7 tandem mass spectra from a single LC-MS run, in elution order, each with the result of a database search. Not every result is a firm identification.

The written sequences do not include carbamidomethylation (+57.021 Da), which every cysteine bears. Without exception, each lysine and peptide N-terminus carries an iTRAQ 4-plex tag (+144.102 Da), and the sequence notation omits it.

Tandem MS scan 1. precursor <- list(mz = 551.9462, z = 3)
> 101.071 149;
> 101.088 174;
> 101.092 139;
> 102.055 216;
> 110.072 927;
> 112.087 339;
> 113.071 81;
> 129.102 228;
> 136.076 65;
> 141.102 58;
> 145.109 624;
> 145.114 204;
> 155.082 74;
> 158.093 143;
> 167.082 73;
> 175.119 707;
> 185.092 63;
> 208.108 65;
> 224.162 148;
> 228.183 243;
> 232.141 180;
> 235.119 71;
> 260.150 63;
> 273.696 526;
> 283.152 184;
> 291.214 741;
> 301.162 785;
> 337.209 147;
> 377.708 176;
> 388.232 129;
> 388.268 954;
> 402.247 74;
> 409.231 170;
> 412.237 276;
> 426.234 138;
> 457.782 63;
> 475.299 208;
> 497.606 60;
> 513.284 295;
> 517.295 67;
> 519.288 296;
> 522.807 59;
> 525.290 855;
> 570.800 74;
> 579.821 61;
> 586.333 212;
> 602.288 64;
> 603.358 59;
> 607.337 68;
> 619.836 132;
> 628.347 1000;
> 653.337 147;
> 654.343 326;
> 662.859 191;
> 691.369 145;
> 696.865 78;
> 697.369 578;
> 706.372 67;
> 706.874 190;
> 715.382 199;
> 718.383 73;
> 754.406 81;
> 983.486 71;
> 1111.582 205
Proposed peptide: SS[Phospho]PGNLRDQSPK - 0.99
Calculated mass: 1652.8127 Da; Intensity explained: 40%; Protein match: Phostensin (Ppp1r18, Q8BQ30)
Ion assignments:
> 101.071 149 (imm Q);
> 101.088 174 (none);
> 101.092 139 (none);
> 102.055 216 (none);
> 110.072 927 (none);
> 112.087 339 (imm R-NH3);
> 113.071 81 (none);
> 129.102 228 (none);
> 136.076 65 (none);
> 141.102 58 (none);
> 145.109 624 (whole tag);
> 145.114 204 (none);
> 155.082 74 (none);
> 158.093 143 (none);
> 167.082 73 (none);
> 175.119 707 (none);
> 185.092 63 (none);
> 208.108 65 (none);
> 224.162 148 (none);
> 228.183 243 (none);
> 232.141 180 (b1);
> 235.119 71 (none);
> 260.150 63 (none);
> 273.696 526 (none);
> 283.152 184 (none);
> 291.214 741 (y1);
> 301.162 785 (b2-H3PO4);
> 337.209 147 (none);
> 377.708 176 (none);
> 388.232 129 (none);
> 388.268 954 (y2);
> 402.247 74 (none);
> 409.231 170 (none);
> 412.237 276 (none);
> 426.234 138 (none);
> 457.782 63 (none);
> 475.299 208 (y3);
> 497.606 60 (none);
> 513.284 295 (none);
> 517.295 67 (none);
> 519.288 296 (prec-H3PO4^3+);
> 522.807 59 (none);
> 525.290 855 (none);
> 570.800 74 (none);
> 579.821 61 (y9^2+);
> 586.333 212 (y4-NH3);
> 602.288 64 (none);
> 603.358 59 (y4);
> 607.337 68 (none);
> 619.836 132 (y10-NH3^2+);
> 628.347 1000 (y10^2+);
> 653.337 147 (internal PGNLRD);
> 654.343 326 (none);
> 662.859 191 (y11-H3PO4^2+);
> 691.369 145 (none);
> 696.865 78 (none);
> 697.369 578 (none);
> 706.372 67 (none);
> 706.874 190 (none);
> 715.382 199 (none);
> 718.383 73 (y5);
> 754.406 81 (none);
> 983.486 71 (none);
> 1111.582 205 (none)

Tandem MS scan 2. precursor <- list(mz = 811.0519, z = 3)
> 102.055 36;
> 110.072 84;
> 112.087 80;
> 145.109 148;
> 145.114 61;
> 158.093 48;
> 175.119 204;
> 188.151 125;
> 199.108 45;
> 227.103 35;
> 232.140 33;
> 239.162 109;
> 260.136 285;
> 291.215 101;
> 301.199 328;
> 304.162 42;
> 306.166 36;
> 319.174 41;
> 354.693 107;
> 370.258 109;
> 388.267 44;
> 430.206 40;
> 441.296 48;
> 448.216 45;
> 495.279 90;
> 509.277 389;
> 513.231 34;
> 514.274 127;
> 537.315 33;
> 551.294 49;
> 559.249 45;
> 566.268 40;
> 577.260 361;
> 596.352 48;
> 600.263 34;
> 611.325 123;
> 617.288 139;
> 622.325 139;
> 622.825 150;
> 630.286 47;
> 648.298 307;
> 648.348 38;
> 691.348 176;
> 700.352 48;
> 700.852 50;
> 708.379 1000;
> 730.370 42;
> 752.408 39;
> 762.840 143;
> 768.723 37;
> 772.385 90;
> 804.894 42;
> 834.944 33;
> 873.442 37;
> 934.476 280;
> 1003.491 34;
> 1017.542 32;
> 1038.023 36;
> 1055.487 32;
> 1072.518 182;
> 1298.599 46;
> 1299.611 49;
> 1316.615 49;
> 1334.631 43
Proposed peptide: DSTEAPKPESS[Phospho]PEPPPGQGR - 0.85; else DSTEAPKPES[Phospho]SPEPPPGQGR - 0.10
Calculated mass: 2430.1308 Da; Intensity explained: 68%
Ion assignments (best match):
> 102.055 36 (imm E);
> 110.072 84 (none);
> 112.087 80 (imm R-NH3);
> 145.109 148 (whole tag);
> 145.114 61 (none);
> 158.093 48 (y1-NH3);
> 175.119 204 (y1);
> 188.151 125 (none);
> 199.108 45 (internal PE-CO);
> 227.103 35 (internal PE);
> 232.140 33 (y2);
> 239.162 109 (none);
> 260.136 285 (b1);
> 291.215 101 (none);
> 301.199 328 (none);
> 304.162 42 (none);
> 306.166 36 (y6^2+);
> 319.174 41 (a2);
> 354.693 107 (y7^2+);
> 370.258 109 (internal PK);
> 388.267 44 (none);
> 430.206 40 (b3-H2O);
> 441.296 48 (internal APK);
> 448.216 45 (b3);
> 495.279 90 (none);
> 509.277 389 (b7^2+);
> 513.231 34 (none);
> 514.274 127 (y5);
> 537.315 33 (none);
> 551.294 49 (none);
> 559.249 45 (b4-H2O);
> 566.268 40 (none);
> 577.260 361 (b4);
> 596.352 48 (internal PKPE);
> 600.263 34 (none);
> 611.325 123 (y6);
> 617.288 139 (none);
> 622.325 139 (b9^2+);
> 622.825 150 (b9^2+ isotope);
> 630.286 47 (b5-H2O);
> 648.298 307 (b5);
> 648.348 38 (none);
> 691.348 176 (y7-NH3);
> 700.352 48 (b11-H3PO4^2+);
> 700.852 50 (b11-H3PO4^2+ isotope);
> 708.379 1000 (y7);
> 730.370 42 (none);
> 752.408 39 (none);
> 762.840 143 (none);
> 768.723 37 (none);
> 772.385 90 (none);
> 804.894 42 (none);
> 834.944 33 (none);
> 873.442 37 (none);
> 934.476 280 (y9);
> 1003.491 34 (y10-H3PO4);
> 1017.542 32 (b7);
> 1038.023 36 (none);
> 1055.487 32 (none);
> 1072.518 182 (none);
> 1298.599 46 (none);
> 1299.611 49 (none);
> 1316.615 49 (y13-H3PO4);
> 1334.631 43 (none)

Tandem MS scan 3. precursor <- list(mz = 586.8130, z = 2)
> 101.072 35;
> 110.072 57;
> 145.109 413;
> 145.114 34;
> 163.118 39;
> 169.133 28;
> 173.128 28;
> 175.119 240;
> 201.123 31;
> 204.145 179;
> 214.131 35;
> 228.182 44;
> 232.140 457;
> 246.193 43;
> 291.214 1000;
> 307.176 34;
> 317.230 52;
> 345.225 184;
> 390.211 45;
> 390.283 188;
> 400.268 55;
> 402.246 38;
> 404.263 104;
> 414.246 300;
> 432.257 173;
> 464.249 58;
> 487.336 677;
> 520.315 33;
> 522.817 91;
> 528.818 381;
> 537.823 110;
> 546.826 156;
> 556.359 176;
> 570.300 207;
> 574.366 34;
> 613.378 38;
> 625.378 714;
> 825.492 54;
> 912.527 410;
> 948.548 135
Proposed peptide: SLSSS[Phospho]PVK - 0.45; else SLSS[Phospho]SPVK - 0.45; else SLS[Phospho]SSPVK - 0.05
Protein match: Cdc42 effector protein 4 (Cdc42ep4, Q9JM96)
Ion assignments (best match):
> 101.072 35 (none);
> 110.072 57 (none);
> 145.109 413 (whole tag);
> 145.114 34 (none);
> 163.118 39 (none);
> 169.133 28 (none);
> 173.128 28 (internal LS-CO);
> 175.119 240 (none);
> 201.123 31 (internal LS);
> 204.145 179 (a1);
> 214.131 35 (none);
> 228.182 44 (none);
> 232.140 457 (b1);
> 246.193 43 (none);
> 291.214 1000 (y1);
> 307.176 34 (none);
> 317.230 52 (a2);
> 345.225 184 (b2);
> 390.211 45 (none);
> 390.283 188 (y2);
> 400.268 55 (none);
> 402.246 38 (none);
> 404.263 104 (a3);
> 414.246 300 (b3-H2O);
> 432.257 173 (b3);
> 464.249 58 (none);
> 487.336 677 (y3);
> 520.315 33 (none);
> 522.817 91 (none);
> 528.818 381 (none);
> 537.823 110 (prec-H3PO4^2+);
> 546.826 156 (none);
> 556.359 176 (y4-H3PO4);
> 570.300 207 (none);
> 574.366 34 (none);
> 613.378 38 (none);
> 625.378 714 (none);
> 825.492 54 (none);
> 912.527 410 (none);
> 948.548 135 (none)

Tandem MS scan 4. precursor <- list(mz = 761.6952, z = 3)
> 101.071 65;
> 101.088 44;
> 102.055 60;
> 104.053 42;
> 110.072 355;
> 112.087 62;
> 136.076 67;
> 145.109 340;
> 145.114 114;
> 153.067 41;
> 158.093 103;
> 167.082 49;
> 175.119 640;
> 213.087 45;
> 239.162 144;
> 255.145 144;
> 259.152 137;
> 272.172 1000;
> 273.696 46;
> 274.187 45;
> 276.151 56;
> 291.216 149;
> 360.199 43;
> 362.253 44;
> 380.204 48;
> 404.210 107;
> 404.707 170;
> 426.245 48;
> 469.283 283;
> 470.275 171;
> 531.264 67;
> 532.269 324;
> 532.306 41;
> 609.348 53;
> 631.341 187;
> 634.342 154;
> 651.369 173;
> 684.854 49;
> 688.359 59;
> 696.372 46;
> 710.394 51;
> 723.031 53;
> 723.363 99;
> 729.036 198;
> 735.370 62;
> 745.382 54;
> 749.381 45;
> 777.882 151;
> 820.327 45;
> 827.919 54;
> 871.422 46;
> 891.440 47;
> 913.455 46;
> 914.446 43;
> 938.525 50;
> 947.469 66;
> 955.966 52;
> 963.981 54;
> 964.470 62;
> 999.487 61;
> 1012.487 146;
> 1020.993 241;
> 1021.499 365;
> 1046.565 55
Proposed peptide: NTGNGTQSSMGS[Phospho]PLTRPTPR - 0.80
Ion assignments:
> 101.071 65 (imm Q);
> 101.088 44 (none);
> 102.055 60 (none);
> 104.053 42 (imm M);
> 110.072 355 (none);
> 112.087 62 (imm R-NH3);
> 136.076 67 (none);
> 145.109 340 (whole tag);
> 145.114 114 (none);
> 153.067 41 (none);
> 158.093 103 (y1-NH3);
> 167.082 49 (none);
> 175.119 640 (y1);
> 213.087 45 (none);
> 239.162 144 (none);
> 255.145 144 (y2-NH3);
> 259.152 137 (b1);
> 272.172 1000 (y2);
> 273.696 46 (none);
> 274.187 45 (none);
> 276.151 56 (none);
> 291.216 149 (none);
> 360.199 43 (b2);
> 362.253 44 (none);
> 380.204 48 (none);
> 404.210 107 (none);
> 404.707 170 (none);
> 426.245 48 (none);
> 469.283 283 (y8^2+);
> 470.275 171 (y4);
> 531.264 67 (b4);
> 532.269 324 (none);
> 532.306 41 (y10-H3PO4^2+);
> 609.348 53 (y5-NH3);
> 631.341 187 (none);
> 634.342 154 (none);
> 651.369 173 (none);
> 684.854 49 (y13-H3PO4^2+);
> 688.359 59 (none);
> 696.372 46 (none);
> 710.394 51 (y6-NH3);
> 723.031 53 (none);
> 723.363 99 (none);
> 729.036 198 (prec-H3PO4^3+);
> 735.370 62 (none);
> 745.382 54 (none);
> 749.381 45 (none);
> 777.882 151 (none);
> 820.327 45 (none);
> 827.919 54 (y16-H3PO4^2+);
> 871.422 46 (none);
> 891.440 47 (none);
> 913.455 46 (y18-H3PO4^2+);
> 914.446 43 (none);
> 938.525 50 (none);
> 947.469 66 (none);
> 955.966 52 (none);
> 963.981 54 (y19-H3PO4^2+);
> 964.470 62 (none);
> 999.487 61 (none);
> 1012.487 146 (none);
> 1020.993 241 (none);
> 1021.499 365 (none);
> 1046.565 55 (none)

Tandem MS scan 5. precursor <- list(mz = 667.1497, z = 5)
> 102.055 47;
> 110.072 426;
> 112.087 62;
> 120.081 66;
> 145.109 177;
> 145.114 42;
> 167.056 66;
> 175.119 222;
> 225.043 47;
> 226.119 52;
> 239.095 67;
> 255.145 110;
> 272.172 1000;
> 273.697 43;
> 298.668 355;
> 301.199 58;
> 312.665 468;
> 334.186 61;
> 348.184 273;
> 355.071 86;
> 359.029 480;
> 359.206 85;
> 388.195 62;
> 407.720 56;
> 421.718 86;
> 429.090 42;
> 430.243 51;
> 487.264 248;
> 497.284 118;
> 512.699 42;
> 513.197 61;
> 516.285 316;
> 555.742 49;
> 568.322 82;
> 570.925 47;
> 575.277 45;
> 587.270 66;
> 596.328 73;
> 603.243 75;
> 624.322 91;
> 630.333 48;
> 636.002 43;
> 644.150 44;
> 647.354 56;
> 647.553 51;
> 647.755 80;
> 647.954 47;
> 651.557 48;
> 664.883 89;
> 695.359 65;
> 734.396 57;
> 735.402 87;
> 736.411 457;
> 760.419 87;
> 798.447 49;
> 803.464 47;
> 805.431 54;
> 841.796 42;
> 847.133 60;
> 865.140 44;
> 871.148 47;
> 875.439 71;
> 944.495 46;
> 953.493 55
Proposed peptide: VDAGHAFLTKPPAREPASS[Phospho]PSKSSEPR - 0.70; else VDAGHAFLTKPPAREPAS[Phospho]SPSKSSEPR - 0.15
Protein match: Nuclear receptor corepressor 2 (Ncor2, Q9WU42)
Ion assignments (best match):
> 102.055 47 (imm E);
> 110.072 426 (imm H);
> 112.087 62 (imm R-NH3);
> 120.081 66 (imm F);
> 145.109 177 (whole tag);
> 145.114 42 (none);
> 167.056 66 (none);
> 175.119 222 (y1);
> 225.043 47 (none);
> 226.119 52 (none);
> 239.095 67 (none);
> 255.145 110 (y2-NH3);
> 272.172 1000 (y2);
> 273.697 43 (none);
> 298.668 355 (none);
> 301.199 58 (none);
> 312.665 468 (b5^2+);
> 334.186 61 (none);
> 348.184 273 (b6^2+);
> 355.071 86 (none);
> 359.029 480 (none);
> 359.206 85 (b2);
> 388.195 62 (none);
> 407.720 56 (none);
> 421.718 86 (b7^2+);
> 429.090 42 (none);
> 430.243 51 (b3);
> 487.264 248 (b4);
> 497.284 118 (none);
> 512.699 42 (none);
> 513.197 61 (none);
> 516.285 316 (y8^2+);
> 555.742 49 (none);
> 568.322 82 (none);
> 570.925 47 (none);
> 575.277 45 (y5);
> 587.270 66 (none);
> 596.328 73 (a5);
> 603.243 75 (none);
> 624.322 91 (b5);
> 630.333 48 (none);
> 636.002 43 (none);
> 644.150 44 (none);
> 647.354 56 (none);
> 647.553 51 (prec-H3PO4^5+);
> 647.755 80 (prec-H3PO4^5+ isotope);
> 647.954 47 (prec-H3PO4^5+ 2nd isotope);
> 651.557 48 (none);
> 664.883 89 (b10^2+);
> 695.359 65 (b6);
> 734.396 57 (none);
> 735.402 87 (none);
> 736.411 457 (none);
> 760.419 87 (none);
> 798.447 49 (none);
> 803.464 47 (none);
> 805.431 54 (none);
> 841.796 42 (none);
> 847.133 60 (none);
> 865.140 44 (none);
> 871.148 47 (none);
> 875.439 71 (none);
> 944.495 46 (none);
> 953.493 55 (y17-H3PO4^2+)

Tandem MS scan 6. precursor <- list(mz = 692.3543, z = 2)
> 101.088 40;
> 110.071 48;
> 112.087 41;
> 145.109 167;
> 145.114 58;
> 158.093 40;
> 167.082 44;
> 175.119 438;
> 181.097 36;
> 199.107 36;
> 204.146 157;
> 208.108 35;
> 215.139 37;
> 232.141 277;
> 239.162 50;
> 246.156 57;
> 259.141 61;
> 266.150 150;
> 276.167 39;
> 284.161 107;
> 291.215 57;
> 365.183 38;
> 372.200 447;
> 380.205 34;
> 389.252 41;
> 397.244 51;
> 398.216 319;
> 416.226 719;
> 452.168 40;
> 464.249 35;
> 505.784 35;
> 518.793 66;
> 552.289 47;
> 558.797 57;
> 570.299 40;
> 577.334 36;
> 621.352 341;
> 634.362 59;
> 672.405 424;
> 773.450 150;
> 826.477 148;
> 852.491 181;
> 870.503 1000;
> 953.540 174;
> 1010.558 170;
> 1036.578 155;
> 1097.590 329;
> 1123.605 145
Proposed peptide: STT[Phospho]PTPSVITR - 0.99
Calculated mass: 1382.6928 Da; Intensity explained: 62%; Protein match: Zinc finger protein 516 (Znf516, Q7TSH3)
Ion assignments:
> 101.088 40 (none);
> 110.071 48 (none);
> 112.087 41 (imm R-NH3);
> 145.109 167 (whole tag);
> 145.114 58 (none);
> 158.093 40 (y1-NH3);
> 167.082 44 (none);
> 175.119 438 (y1);
> 181.097 36 (internal PT-H2O);
> 199.107 36 (internal PT);
> 204.146 157 (a1);
> 208.108 35 (none);
> 215.139 37 (internal IT);
> 232.141 277 (b1);
> 239.162 50 (none);
> 246.156 57 (none);
> 259.141 61 (y2-NH3);
> 266.150 150 (internal PSV-H2O);
> 276.167 39 (y2);
> 284.161 107 (internal PSV);
> 291.215 57 (none);
> 365.183 38 (none);
> 372.200 447 (none);
> 380.205 34 (none);
> 389.252 41 (y3);
> 397.244 51 (internal PSVI);
> 398.216 319 (none);
> 416.226 719 (b3-H3PO4);
> 452.168 40 (none);
> 464.249 35 (none);
> 505.784 35 (none);
> 518.793 66 (none);
> 552.289 47 (none);
> 558.797 57 (none);
> 570.299 40 (none);
> 577.334 36 (none);
> 621.352 341 (none);
> 634.362 59 (none);
> 672.405 424 (y6);
> 773.450 150 (y7);
> 826.477 148 (none);
> 852.491 181 (y8-H2O);
> 870.503 1000 (y8);
> 953.540 174 (y9-H3PO4);
> 1010.558 170 (b9-H3PO4);
> 1036.578 155 (none);
> 1097.590 329 (none);
> 1123.605 145 (none)

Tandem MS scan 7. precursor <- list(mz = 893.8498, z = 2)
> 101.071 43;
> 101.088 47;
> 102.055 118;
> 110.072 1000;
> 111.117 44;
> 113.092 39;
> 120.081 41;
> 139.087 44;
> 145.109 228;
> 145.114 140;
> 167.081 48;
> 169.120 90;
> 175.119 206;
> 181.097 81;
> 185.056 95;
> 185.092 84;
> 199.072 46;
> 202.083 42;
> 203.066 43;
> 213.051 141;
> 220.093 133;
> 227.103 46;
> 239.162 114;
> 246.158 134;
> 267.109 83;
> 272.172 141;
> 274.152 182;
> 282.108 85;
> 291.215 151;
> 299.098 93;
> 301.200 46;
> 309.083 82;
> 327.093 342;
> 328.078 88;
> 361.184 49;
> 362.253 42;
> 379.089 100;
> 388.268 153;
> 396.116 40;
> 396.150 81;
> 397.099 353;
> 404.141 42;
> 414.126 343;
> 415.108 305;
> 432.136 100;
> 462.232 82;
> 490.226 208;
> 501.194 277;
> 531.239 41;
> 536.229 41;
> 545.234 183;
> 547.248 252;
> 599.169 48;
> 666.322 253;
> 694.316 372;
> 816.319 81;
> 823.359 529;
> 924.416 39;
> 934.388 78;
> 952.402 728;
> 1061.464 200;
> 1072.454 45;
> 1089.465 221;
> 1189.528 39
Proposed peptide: ESEGFEEHVPS[Phospho]DNS - 0.99
Calculated mass: 1785.6853 Da; Intensity explained: 58%; Protein match: Protein yippee-like 5 (Ypel5, P62700)
Ion assignments:
> 101.071 43 (none);
> 101.088 47 (none);
> 102.055 118 (imm E);
> 110.072 1000 (imm H);
> 111.117 44 (none);
> 113.092 39 (none);
> 120.081 41 (imm F);
> 139.087 44 (none);
> 145.109 228 (whole tag);
> 145.114 140 (none);
> 167.081 48 (none);
> 169.120 90 (none);
> 175.119 206 (none);
> 181.097 81 (none);
> 185.056 95 (none);
> 185.092 84 (none);
> 199.072 46 (none);
> 202.083 42 (y2-H2O);
> 203.066 43 (y2-NH3);
> 213.051 141 (none);
> 220.093 133 (y2);
> 227.103 46 (none);
> 239.162 114 (none);
> 246.158 134 (a1);
> 267.109 83 (internal EH);
> 272.172 141 (none);
> 274.152 182 (b1);
> 282.108 85 (none);
> 291.215 151 (none);
> 299.098 93 (none);
> 301.200 46 (none);
> 309.083 82 (none);
> 327.093 342 (none);
> 328.078 88 (none);
> 361.184 49 (b2);
> 362.253 42 (none);
> 379.089 100 (none);
> 388.268 153 (none);
> 396.116 40 (none);
> 396.150 81 (internal EEH);
> 397.099 353 (none);
> 404.141 42 (y4-H3PO4);
> 414.126 343 (none);
> 415.108 305 (none);
> 432.136 100 (none);
> 462.232 82 (a3);
> 490.226 208 (b3);
> 501.194 277 (y5-H3PO4);
> 531.239 41 (none);
> 536.229 41 (b8-H2O^2+);
> 545.234 183 (b8^2+);
> 547.248 252 (b4);
> 599.169 48 (y5);
> 666.322 253 (a5);
> 694.316 372 (b5);
> 816.319 81 (none);
> 823.359 529 (b6);
> 924.416 39 (none);
> 934.388 78 (b7-H2O);
> 952.402 728 (b7);
> 1061.464 200 (a8);
> 1072.454 45 (none);
> 1089.465 221 (b8);
> 1189.528 39 (none)

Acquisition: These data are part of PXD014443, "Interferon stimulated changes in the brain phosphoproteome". The specimen is from Mus musculus. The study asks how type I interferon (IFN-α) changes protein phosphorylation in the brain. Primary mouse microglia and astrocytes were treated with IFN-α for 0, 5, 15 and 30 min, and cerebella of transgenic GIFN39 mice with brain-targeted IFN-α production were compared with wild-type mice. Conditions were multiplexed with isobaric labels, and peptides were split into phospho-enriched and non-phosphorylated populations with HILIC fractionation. The sample: material: primary astrocytes; extract: singly phosphorylated peptides; fraction: 2. Cleavage enzyme: trypsin. MS instrument: Q Exactive.